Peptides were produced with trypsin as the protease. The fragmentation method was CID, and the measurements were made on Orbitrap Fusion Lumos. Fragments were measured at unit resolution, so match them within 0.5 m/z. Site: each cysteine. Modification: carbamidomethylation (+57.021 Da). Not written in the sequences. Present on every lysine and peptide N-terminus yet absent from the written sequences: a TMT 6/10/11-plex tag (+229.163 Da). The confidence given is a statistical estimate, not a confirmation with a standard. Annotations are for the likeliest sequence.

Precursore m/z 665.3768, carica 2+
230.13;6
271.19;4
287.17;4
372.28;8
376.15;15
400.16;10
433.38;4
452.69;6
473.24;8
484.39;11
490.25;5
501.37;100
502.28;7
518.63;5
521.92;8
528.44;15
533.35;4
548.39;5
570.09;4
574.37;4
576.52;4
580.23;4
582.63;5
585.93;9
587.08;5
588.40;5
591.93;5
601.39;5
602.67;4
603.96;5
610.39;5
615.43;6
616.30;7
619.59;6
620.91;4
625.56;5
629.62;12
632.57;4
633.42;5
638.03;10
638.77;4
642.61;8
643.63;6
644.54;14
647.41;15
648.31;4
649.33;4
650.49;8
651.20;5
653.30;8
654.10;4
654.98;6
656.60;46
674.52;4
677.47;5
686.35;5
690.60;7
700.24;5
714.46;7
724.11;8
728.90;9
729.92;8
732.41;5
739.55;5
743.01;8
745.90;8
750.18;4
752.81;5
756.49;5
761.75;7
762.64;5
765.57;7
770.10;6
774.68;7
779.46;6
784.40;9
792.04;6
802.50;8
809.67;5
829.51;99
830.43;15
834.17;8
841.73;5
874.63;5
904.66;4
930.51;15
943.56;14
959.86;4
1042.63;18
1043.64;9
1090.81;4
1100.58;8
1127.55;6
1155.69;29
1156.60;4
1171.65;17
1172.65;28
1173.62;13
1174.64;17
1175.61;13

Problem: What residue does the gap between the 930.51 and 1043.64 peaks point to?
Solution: Here the gap is 113.13, a match for leucine or isoleucine (L/I) with its residue mass of 113.08.

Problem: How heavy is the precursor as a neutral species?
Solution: Neutral mass: 1328.739 Da; formula: (m/z − 1.00728) × 2.

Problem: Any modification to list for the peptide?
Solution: Nope.

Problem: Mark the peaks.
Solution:
ion	m/z
y4+	501.37
y6+	802.50
y7+	930.51
y8+	1043.64
b1+	287.17
b3+	528.44
b4+	714.46
b5+	829.51
b6+	943.56
b7+	1042.63
b8+	1155.69
y4-NH3+	484.39
y6-H2O+	784.40
a2+	372.28
prec-H2O++	656.60
y4+ isotope	502.28
b5+ isotope	830.43
b8+ isotope	1156.60

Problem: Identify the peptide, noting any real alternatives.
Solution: GLQWDNVLR [0.99]

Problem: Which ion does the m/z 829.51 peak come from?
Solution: Peak m/z 829.51 -> b5+: the first 5 residues (GLQWD), charge 1+.

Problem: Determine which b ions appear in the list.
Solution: b1, b3, b4, b5, b6, b7 and b8.

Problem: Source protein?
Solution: N-acetylgalactosamine kinase (Galk2, Q68FH4), residues 259 to 267.

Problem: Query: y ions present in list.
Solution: y4, y6, y7 and y8.